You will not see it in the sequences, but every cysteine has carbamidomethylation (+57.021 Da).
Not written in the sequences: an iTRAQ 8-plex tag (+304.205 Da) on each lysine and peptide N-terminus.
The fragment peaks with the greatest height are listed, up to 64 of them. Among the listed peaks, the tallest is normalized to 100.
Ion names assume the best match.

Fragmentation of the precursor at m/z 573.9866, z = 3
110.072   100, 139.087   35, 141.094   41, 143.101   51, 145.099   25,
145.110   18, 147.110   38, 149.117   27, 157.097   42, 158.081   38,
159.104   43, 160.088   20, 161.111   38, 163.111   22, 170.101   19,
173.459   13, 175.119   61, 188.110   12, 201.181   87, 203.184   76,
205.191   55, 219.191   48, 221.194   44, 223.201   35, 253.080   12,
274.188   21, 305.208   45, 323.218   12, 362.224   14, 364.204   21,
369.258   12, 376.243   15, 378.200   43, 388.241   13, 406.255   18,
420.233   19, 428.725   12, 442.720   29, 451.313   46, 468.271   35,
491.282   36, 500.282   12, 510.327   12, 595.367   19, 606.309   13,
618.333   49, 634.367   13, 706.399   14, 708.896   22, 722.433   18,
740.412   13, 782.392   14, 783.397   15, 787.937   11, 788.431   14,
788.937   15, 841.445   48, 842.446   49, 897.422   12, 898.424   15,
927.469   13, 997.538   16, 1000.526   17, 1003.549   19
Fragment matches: 110.072 [H immonium], 618.333 [b3], 451.313 [y1], 305.208 [tag ion], 378.200 [b4++], 442.720 [b5++], 595.367 [y3], 406.255 [b1], 706.399 [y4-NH3]
ID: TPDHEIQGSK
How sure: secure
Could also be: none close
Chemical formula: C60[13C]14H122N20[15N]2O24 | Bond coverage: 6 of 9 | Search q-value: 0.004 | Order taken from the database: P2-D3, I6-Q7, G8-S9

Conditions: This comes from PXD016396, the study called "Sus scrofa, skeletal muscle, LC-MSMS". The sample derives from Sus scrofa domesticus. Muscle lysed in SDS/urea buffer with PMSF, reduced with TCEP, alkylated with iodoacetamide, trypsin digested, iTRAQ 8-plex labelled, pooled and fractionated; nano-LC-MS/MS on an Orbitrap instrument. The sample: run type: fraction series; strain: Duroc x Landrace x Large White crossbred; material: longissimus dorsi skeletal muscle; multiplexed diets: control (1.31% lysine), lysine deficiency (0.83% lysine), lysine rescue, pooled reference; fraction: 8. The digesting enzyme was trypsin. Mass spectrometer Orbitrap Fusion, fragmentation HCD.